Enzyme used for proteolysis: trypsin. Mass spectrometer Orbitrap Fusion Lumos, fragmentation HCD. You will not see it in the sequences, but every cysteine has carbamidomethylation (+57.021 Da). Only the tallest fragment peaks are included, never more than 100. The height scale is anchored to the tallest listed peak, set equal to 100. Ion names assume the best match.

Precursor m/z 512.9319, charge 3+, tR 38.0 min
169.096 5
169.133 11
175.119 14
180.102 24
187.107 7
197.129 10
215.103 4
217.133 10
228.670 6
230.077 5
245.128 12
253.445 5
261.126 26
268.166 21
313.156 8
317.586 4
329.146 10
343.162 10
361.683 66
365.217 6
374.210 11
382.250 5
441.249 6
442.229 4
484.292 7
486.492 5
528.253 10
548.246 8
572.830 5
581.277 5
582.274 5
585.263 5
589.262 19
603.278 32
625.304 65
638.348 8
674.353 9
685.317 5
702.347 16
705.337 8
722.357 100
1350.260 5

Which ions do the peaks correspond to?
  175.119 y1
  187.107 DV-CO internal
  197.129 b2-CH4SO
  215.103 DV internal
  230.077 ND internal
  261.126 b2
  313.156 y5²⁺
  329.146 NDV internal
  343.162 IND internal
  361.683 y6²⁺
  374.210 b3
  442.229 INDV internal
  528.253 y4
  548.246 PPTHD internal
  585.263 b5-H2O
  603.278 b5
  625.304 y5
  638.348 b6-CH4SO
  674.353 a6
  685.317 b6-NH3
  702.347 b6
  722.357 y6

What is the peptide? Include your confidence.
* IM[Oxidation]INDVLPPTHDR	99%